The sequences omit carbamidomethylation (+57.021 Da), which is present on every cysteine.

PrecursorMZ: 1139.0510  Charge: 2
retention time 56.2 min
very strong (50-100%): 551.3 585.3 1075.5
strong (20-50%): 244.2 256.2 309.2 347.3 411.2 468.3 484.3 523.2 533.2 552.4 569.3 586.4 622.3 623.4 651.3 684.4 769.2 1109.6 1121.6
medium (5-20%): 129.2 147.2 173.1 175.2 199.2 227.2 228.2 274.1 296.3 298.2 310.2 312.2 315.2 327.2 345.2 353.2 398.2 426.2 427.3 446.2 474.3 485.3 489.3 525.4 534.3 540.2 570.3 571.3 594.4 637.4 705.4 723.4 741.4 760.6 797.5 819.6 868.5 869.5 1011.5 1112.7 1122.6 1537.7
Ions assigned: y1 +K = 147.2 | y3 +AE = 347.3 | y4 +H = 484.3 | y5 +T = 585.3 | y6 +V = 684.4 | y7 +L = 797.5 | y8 +A = 868.5 | y14 2+ = 769.2 | y15 2+ +T = 819.6 | b3 +(pyro)-QLA = 296.3 | b4 +D = 411.2 | b5 +G = 468.3 | b6 +T = 569.3 | b8 +AT = 741.4 | y1-H2O = 129.2 | b6-H2O = 551.3 | b7-H2O = 622.3 | b8-H2O = 723.4 | y4 13C = 485.3 | b6 13C = 570.3 | y5 13C = 586.4
Candidate: (pyro)-QLADGTATPEAQNEALVTHAEK
Certainty: 0.99
Mods: cyclisation to pyroglutamate on the N-terminus
Theoretical neutral mass: 2276.0921 Da
Mass error: -2.0 ppm
Neutral mass: 2276.087 Da
Residues whose order the peaks leave open: Q1-A3, P9-E14, A20-E21

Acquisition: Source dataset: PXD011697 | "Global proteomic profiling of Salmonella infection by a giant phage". Sample: Salmonella phage SPN3US. Peptides were produced with trypsin as the protease. The experiment used Orbitrap Fusion Lumos as its mass spectrometer. Low-resolution MS/MS; allow 0.5 m/z on fragment masses.